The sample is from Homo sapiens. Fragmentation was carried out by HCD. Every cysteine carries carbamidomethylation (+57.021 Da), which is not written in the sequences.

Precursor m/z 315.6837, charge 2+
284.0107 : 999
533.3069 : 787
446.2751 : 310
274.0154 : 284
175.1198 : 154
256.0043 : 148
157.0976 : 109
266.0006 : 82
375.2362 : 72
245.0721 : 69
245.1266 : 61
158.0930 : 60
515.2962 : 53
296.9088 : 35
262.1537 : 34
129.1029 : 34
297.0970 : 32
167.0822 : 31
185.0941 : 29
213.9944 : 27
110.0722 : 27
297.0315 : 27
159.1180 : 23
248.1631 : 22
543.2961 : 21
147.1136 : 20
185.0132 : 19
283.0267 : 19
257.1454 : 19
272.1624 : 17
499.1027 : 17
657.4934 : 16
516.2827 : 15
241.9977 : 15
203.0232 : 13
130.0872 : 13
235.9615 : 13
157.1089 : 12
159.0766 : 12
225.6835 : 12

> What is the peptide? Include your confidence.
PSALSR
Conf.: high

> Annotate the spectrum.
175.1198 [y1]; 262.1537 [y2]; 375.2362 [y3]; 446.2751 [y4]; 533.3069 [y5]; 185.0941 [b2]; 157.1089 [y1-H2O]; 158.0930 [y1-NH3]; 245.1266 [y2-NH3]; 515.2962 [y5-H2O]; 516.2827 [y5-NH3]; 167.0822 [b2-H2O]; 157.0976 [a2]; 159.0766 [SA internal]; 272.1624 [SAL internal]

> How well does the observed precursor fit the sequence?
Theoretical m/z = 315.6821, thus error = +5.0 ppm.

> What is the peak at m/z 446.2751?
The identity of the m/z 446.2751 peak is y4: the last 4 residues (ALSR), charge 1+.

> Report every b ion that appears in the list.
b2.

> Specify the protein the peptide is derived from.
SKI family transcriptional corepressor 1 (SKOR1, P84550), residues 554 to 559 (shared; other genes: 3).